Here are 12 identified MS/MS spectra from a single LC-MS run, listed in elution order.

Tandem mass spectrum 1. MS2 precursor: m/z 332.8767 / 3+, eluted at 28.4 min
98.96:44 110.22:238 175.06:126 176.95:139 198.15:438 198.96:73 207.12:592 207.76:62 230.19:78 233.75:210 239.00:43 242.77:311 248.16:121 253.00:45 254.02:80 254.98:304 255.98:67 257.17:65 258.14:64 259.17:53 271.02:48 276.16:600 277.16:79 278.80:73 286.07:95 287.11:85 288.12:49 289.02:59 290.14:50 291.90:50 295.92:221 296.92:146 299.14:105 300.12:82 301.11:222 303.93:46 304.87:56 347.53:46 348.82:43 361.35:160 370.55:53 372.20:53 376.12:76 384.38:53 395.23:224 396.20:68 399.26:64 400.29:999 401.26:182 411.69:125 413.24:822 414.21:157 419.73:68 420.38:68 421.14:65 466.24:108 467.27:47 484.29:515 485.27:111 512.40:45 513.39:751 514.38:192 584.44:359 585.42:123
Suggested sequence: (+229.16)-AVLAHTR [confident, 99%]
Fragment assignments: 110.22: immonium H; 175.06: y1; 207.12: y3++; 233.75: y4-H2O++; 242.77: y4++; 276.16: y2; 299.14: y5++; 301.11: b1; 348.82: y6++; 361.35: b5++; 395.23: y3-H2O; 400.29: b2; 401.26: b2 13C; 411.69: b6++; 413.24: y3; 414.21: y3 13C; 466.24: y4-H2O; 484.29: y4; 485.27: y4 13C; 513.39: b3; 514.38: b3 13C; 584.44: b4; 585.42: b4 13C

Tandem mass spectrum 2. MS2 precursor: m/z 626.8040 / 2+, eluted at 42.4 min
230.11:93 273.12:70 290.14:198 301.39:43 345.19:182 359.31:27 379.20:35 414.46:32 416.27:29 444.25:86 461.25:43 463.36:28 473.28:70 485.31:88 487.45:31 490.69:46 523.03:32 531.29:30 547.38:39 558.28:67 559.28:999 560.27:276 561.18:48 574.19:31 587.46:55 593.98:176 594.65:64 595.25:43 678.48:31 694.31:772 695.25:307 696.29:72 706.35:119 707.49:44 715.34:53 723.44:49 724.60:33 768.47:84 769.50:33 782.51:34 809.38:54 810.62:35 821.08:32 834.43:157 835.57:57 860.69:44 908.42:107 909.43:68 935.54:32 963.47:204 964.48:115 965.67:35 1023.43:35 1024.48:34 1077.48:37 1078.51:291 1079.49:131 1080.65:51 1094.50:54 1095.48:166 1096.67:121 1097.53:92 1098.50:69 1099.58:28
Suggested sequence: (+229.16)-DVDFQEDR [confident, 99%]
Fragment assignments: 273.12: y2-NH3; 290.14: y2; 345.19: b1; 416.27: a2; 444.25: b2; 531.29: a3; 547.38: y4; 559.28: b3; 560.27: b3 13C; 694.31: y5; 695.25: y5 13C; 706.35: b4; 707.49: b4 13C; 809.38: y6; 834.43: b5; 835.57: b5 13C; 908.42: y7; 909.43: y7 13C; 963.47: b6; 964.48: b6 13C; 1078.51: b7; 1079.49: b7 13C

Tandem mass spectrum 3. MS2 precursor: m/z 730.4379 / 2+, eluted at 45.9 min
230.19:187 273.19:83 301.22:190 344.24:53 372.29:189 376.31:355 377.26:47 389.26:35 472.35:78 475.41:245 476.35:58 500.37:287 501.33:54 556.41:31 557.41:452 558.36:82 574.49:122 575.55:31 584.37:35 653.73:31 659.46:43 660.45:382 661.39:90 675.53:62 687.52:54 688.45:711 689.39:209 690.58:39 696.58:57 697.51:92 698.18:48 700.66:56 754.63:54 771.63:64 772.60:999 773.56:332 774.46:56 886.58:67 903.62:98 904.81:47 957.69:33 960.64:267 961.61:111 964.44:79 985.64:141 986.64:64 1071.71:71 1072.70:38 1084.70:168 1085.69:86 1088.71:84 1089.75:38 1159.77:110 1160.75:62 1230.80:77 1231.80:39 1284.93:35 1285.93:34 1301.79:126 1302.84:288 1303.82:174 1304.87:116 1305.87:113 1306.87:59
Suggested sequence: (+229.16)-AAQGMPTVVK(+229.16) [confident, 99%]
Fragment assignments: 273.19: a1; 301.22: b1; 344.24: a2; 372.29: b2; 376.31: y1; 377.26: y1 13C; 472.35: a3; 475.41: y2; 476.35: y2 13C; 500.37: b3; 501.33: b3 13C; 556.41: y3-H2O; 557.41: b4; 558.36: b4 13C; 574.49: y3; 575.55: y3 13C; 660.45: a5; 675.53: y4; 688.45: b5; 689.39: b5 13C; 754.63: y5-H2O; 772.60: y5; 773.56: y5 13C; 903.62: y6; 904.81: y6 13C; 957.69: a8; 960.64: y7; 961.61: y7 13C; 985.64: b8; 986.64: b8 13C; 1071.71: y8-NH3; 1072.70: y8-NH3 13C; 1084.70: b9; 1085.69: b9 13C; 1088.71: y8; 1089.75: y8 13C; 1159.77: y9; 1160.75: y9 13C

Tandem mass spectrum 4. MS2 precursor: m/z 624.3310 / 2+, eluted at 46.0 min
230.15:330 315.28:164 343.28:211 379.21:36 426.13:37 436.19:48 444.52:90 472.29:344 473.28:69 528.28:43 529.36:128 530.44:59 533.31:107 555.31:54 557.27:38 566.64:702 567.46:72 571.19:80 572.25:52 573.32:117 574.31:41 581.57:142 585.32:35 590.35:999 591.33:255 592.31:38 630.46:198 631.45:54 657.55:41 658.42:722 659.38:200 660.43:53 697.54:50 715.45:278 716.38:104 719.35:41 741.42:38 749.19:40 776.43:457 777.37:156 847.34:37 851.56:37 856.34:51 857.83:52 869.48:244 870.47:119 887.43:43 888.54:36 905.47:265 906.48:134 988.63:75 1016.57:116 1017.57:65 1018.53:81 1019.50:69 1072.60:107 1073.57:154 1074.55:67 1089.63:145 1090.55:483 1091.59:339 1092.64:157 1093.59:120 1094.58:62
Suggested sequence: (+229.16)-LEGEGPGFGR [confident, 99%]
Fragment assignments: 315.28: a1; 343.28: b1; 379.21: y3; 436.19: y4; 472.29: b2; 473.28: b2 13C; 529.36: b3; 530.44: b3 13C; 533.31: y5; 573.32: y6-NH3; 574.31: y6-NH3 13C; 590.35: y6; 591.33: y6 13C; 630.46: a4; 658.42: b4; 659.38: b4 13C; 697.54: b5-H2O; 715.45: b5; 716.38: b5 13C; 719.35: y7; 776.43: y8; 777.37: y8 13C; 851.56: b7-H2O; 869.48: b7; 870.47: b7 13C; 887.43: y9-H2O; 905.47: y9; 906.48: y9 13C; 988.63: a8; 1016.57: b8; 1017.57: b8 13C; 1073.57: b9; 1074.55: b9 13C

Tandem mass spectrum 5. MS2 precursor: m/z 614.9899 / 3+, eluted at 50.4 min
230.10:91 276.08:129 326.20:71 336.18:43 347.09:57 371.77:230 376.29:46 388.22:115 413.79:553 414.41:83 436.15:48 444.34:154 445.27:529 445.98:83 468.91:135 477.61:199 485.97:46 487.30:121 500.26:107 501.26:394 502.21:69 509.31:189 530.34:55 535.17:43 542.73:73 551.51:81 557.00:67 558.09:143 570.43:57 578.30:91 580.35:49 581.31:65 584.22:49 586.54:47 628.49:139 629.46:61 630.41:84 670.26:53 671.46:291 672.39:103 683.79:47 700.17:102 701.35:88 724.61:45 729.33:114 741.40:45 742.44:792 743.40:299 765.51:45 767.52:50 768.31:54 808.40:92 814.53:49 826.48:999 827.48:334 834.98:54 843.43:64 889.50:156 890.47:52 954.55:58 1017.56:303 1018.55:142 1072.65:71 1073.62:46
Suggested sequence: (+229.16)-SAPGEAFQPLDGPATR [confident, 99%]
Fragment assignments: 276.08: y2; 347.09: y3; 371.77: b6++; 388.22: b2; 413.79: y8++; 444.34: y4; 445.27: b7++; 468.91: y9-H2O++; 477.61: y9++; 500.26: b8-H2O++; 501.26: y5; 502.21: y5 13C; 509.31: b8++; 551.51: y10++; 558.09: b9++; 671.46: b5; 672.39: b5 13C; 729.33: y7; 742.44: b6; 743.40: b6 13C; 826.48: y8; 827.48: y8 13C; 834.98: b15++; 889.50: b7; 890.47: b7 13C; 954.55: y9; 1017.56: b8; 1018.55: b8 13C

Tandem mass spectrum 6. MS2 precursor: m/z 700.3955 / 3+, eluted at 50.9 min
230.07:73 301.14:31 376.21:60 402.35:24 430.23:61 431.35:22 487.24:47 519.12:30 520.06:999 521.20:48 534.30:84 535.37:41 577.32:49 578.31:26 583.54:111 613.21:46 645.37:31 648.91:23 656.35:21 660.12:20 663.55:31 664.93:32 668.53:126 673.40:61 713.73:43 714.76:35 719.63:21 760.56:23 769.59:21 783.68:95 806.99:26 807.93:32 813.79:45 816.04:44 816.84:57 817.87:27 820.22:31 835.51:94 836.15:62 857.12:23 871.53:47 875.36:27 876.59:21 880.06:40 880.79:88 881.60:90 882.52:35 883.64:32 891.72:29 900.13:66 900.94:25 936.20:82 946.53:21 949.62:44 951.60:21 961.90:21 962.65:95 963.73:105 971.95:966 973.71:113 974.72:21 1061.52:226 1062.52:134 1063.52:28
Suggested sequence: (+229.16)-AEGWTTADFK(+229.16)GTK(+229.16) [confident, 99%]
Fragment assignments: 301.14: b1; 376.21: y1; 430.23: b2; 431.35: b2 13C; 487.24: b3; 520.06: y5++; 534.30: y3; 577.32: y6++; 663.55: y8++; 673.40: b4; 783.68: b10++; 806.99: y10++; 835.51: y11++; 875.36: b6; 900.13: y12++; 946.53: b7; 1061.52: b8; 1062.52: b8 13C

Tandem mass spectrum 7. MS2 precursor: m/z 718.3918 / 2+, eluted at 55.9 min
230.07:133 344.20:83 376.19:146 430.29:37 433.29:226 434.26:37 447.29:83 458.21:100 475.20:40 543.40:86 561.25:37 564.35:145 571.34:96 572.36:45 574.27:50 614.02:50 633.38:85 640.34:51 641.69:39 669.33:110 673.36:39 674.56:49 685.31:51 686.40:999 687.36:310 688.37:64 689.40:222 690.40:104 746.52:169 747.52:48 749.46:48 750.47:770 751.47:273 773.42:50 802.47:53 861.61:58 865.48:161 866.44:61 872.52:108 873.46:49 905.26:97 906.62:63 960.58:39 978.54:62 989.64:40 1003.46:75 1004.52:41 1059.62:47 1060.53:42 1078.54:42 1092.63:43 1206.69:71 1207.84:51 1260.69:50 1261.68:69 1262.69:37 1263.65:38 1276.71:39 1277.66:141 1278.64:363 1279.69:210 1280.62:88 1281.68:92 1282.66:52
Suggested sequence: (+229.16)-NNLDWMGK(+229.16) [confident, 99%]
Fragment assignments: 344.20: b1; 376.19: y1; 430.29: a2; 433.29: y2; 434.26: y2 13C; 458.21: b2; 543.40: a3; 564.35: y3; 571.34: b3; 572.36: b3 13C; 669.33: b4-NH3; 686.40: b4; 687.36: b4 13C; 750.47: y4; 751.47: y4 13C; 865.48: y5; 866.44: y5 13C; 872.52: b5; 873.46: b5 13C; 960.58: y6-H2O; 978.54: y6; 1003.46: b6; 1004.52: b6 13C; 1060.53: b7; 1092.63: y7

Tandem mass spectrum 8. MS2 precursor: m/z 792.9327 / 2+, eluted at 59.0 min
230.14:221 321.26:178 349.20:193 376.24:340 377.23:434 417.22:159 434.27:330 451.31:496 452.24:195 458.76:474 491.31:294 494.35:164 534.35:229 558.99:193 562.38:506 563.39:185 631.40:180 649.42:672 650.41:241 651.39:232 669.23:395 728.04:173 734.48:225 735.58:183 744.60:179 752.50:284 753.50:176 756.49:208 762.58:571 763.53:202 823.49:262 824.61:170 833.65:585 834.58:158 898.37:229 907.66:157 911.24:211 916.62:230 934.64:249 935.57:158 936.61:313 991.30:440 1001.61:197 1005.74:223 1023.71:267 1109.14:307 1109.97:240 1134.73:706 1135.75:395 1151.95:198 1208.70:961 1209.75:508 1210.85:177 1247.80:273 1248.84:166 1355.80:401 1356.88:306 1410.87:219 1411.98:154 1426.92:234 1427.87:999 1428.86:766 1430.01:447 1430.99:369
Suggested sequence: (+229.16)-FGGASLATAELYR [confident, 99%]
Fragment assignments: 321.26: y2-NH3; 349.20: a1; 377.23: b1; 434.27: b2; 451.31: y3; 452.24: y3 13C; 491.31: b3; 534.35: a4; 562.38: b4; 631.40: b5-H2O; 649.42: b5; 650.41: b5 13C; 651.39: y5; 734.48: y6-H2O or a6; 752.50: y6; 753.50: y6 13C; 762.58: b6; 763.53: b6 13C; 823.49: y7; 824.61: y7 13C; 833.65: b7; 834.58: b7 13C; 916.62: b8-H2O; 934.64: b8; 935.57: b8 13C; 936.61: y8; 1023.71: y9; 1134.73: b10; 1135.75: b10 13C; 1208.70: y12; 1209.75: y12 13C; 1247.80: b11; 1248.84: b11 13C; 1410.87: b12; 1411.98: b12 13C

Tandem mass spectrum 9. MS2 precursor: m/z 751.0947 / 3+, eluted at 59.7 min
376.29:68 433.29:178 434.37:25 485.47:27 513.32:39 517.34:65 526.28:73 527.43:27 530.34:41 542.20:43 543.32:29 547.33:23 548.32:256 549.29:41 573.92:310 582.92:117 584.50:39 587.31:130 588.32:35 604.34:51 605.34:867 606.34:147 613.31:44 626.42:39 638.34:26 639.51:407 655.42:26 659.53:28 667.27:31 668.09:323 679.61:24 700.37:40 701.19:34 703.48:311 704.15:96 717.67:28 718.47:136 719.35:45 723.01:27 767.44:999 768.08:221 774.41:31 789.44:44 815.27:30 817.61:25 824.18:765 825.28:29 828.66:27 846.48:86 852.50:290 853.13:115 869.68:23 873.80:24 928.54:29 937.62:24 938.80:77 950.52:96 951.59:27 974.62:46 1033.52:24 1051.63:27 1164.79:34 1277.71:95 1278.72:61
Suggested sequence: (+229.16)-YQTQTVTLIGAGALGDGK(+229.16) [confident, 99%]
Fragment assignments: 376.29: y1; 433.29: y2; 434.37: y2 13C; 530.34: y3-H2O; 548.32: y3; 549.29: y3 13C; 582.92: b8++; 587.31: y4-H2O; 604.34: b3-H2O; 605.34: y4; 606.34: y4 13C; 639.51: b9++; 668.09: b10++; 700.37: y5-H2O; 703.48: b11++; 718.47: y5; 719.35: y5 13C; 767.44: b13++; 789.44: y6; 824.18: b14++; 846.48: y7; 852.50: b15++; 950.52: b6; 951.59: b6 13C; 974.62: y9; 1033.52: b7-H2O; 1051.63: b7; 1164.79: b8; 1277.71: b9; 1278.72: b9 13C

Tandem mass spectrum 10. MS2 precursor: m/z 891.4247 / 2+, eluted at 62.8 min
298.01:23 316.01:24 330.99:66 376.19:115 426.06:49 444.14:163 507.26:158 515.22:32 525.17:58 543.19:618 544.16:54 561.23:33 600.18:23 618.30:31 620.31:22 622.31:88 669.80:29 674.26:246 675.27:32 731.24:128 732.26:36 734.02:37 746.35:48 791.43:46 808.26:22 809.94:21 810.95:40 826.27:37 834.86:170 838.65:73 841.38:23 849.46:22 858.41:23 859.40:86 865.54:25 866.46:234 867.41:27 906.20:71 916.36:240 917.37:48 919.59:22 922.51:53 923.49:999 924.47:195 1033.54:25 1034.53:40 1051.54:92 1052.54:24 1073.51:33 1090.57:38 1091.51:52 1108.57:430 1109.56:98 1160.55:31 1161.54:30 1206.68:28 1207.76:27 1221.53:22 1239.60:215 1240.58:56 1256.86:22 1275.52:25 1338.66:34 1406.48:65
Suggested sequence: (+42.01)-ASDQVMGQGPFDMK(+229.16) [confident, 99%]
Fragment assignments: 298.01: b3-H2O; 316.01: b3; 376.19: y1; 426.06: b4-H2O; 444.14: b4; 507.26: y2; 515.22: a5; 525.17: b5-H2O; 543.19: b5; 544.16: b5 13C; 620.31: y9++; 622.31: y3; 669.80: y10++; 674.26: b6; 675.27: b6 13C; 731.24: b7; 732.26: b7 13C; 734.02: y11++; 791.43: y12++; 834.86: y13++; 841.38: b8-H2O; 849.46: y5-NH3; 859.40: b8; 866.46: y5; 867.41: y5 13C; 916.36: b9; 917.37: b9 13C; 923.49: y6; 924.47: y6 13C; 1033.54: y7-H2O; 1034.53: y7-NH3; 1051.54: y7; 1052.54: y7 13C; 1090.57: y8-H2O; 1091.51: y8-NH3; 1108.57: y8; 1109.56: y8 13C; 1160.55: b11; 1221.53: y9-H2O; 1239.60: y9; 1240.58: y9 13C; 1275.52: b12; 1338.66: y10; 1406.48: b13

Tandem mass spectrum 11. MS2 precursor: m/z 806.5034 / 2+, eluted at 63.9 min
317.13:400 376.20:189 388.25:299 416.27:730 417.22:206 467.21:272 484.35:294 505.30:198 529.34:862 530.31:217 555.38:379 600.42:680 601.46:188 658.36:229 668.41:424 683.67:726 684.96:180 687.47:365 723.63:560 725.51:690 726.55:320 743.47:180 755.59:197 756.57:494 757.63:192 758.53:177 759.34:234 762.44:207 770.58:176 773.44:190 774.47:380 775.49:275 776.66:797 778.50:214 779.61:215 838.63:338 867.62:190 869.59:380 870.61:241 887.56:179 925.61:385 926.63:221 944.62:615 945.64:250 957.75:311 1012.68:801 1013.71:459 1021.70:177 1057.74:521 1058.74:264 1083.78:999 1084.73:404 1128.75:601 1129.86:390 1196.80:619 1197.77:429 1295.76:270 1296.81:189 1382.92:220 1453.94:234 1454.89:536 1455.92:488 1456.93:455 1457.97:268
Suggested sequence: (+229.16)-SVLASSIGIAPLVR [confident, 99%]
Fragment assignments: 317.13: b1; 388.25: a2; 416.27: b2; 417.22: b2 13C; 484.35: y4; 529.34: b3; 530.31: b3 13C; 555.38: y5; 600.42: b4; 601.46: b4 13C; 668.41: y6; 687.47: b5; 725.51: y7; 726.55: y7 13C; 756.57: b6-H2O; 757.63: b6-H2O 13C; 774.47: b6; 838.63: y8; 869.59: b7-H2O; 870.61: b7-H2O 13C; 887.56: b7; 925.61: y9; 944.62: b8; 945.64: b8 13C; 1012.68: y10; 1013.71: y10 13C; 1057.74: b9; 1058.74: b9 13C; 1083.78: y11; 1084.73: y11 13C; 1128.75: b10; 1129.86: b10 13C; 1196.80: y12; 1197.77: y12 13C; 1295.76: y13; 1296.81: y13 13C

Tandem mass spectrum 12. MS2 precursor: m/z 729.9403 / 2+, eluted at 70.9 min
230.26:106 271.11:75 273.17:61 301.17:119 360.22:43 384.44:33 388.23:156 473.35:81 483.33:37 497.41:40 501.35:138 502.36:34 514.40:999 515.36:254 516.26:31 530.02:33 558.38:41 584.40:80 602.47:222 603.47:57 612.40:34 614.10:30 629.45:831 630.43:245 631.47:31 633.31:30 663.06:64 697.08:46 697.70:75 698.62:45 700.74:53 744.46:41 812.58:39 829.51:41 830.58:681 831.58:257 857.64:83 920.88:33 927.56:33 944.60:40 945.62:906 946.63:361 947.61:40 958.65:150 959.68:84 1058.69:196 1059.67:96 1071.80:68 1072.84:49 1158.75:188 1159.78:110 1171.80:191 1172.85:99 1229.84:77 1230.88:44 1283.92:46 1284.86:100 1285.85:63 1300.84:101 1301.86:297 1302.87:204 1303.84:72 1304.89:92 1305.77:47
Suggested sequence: (+229.16)-ASLTLDDLLLR [confident, 99%]
Fragment assignments: 301.17: b1; 384.44: y3-NH3; 388.23: b2; 473.35: a3; 483.33: b3-H2O; 497.41: y4-NH3; 501.35: b3; 502.36: b3 13C; 514.40: y4; 515.36: y4 13C; 584.40: b4-H2O; 602.47: b4; 603.47: b4 13C; 612.40: y5-NH3; 629.45: y5; 630.43: y5 13C; 744.46: y6; 812.58: b6-H2O; 830.58: b6; 831.58: b6 13C; 857.64: y7; 927.56: b7-H2O; 945.62: b7; 946.63: b7 13C; 958.65: y8; 959.68: y8 13C; 1058.69: b8; 1059.67: b8 13C; 1071.80: y9; 1072.84: y9 13C; 1158.75: y10; 1159.78: y10 13C; 1171.80: b9; 1172.85: b9 13C; 1284.86: b10; 1285.85: b10 13C

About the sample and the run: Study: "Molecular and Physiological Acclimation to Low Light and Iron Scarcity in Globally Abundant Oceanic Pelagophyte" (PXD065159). Sample: Pelagomonas calceolata. Cell pellets lysed, proteins reduced, alkylated, trypsin digested, C18 desalted, TMT10plex labelled with pooled reference channels, five sets fractionated by high-pH C18 and analysed on an LTQ Orbitrap Velos. Sample conditions: strain: CCMP1756; material: cells; medium: Aquil synthetic seawater; mixed conditions: iron replete, deplete and resupply at high and low light, day and night, plus pooled reference; fraction: 4. Digested with trypsin. Precursors were fragmented using CID; instrument: LTQ Orbitrap Velos. MS2 resolution: low (0.5 m/z tolerance).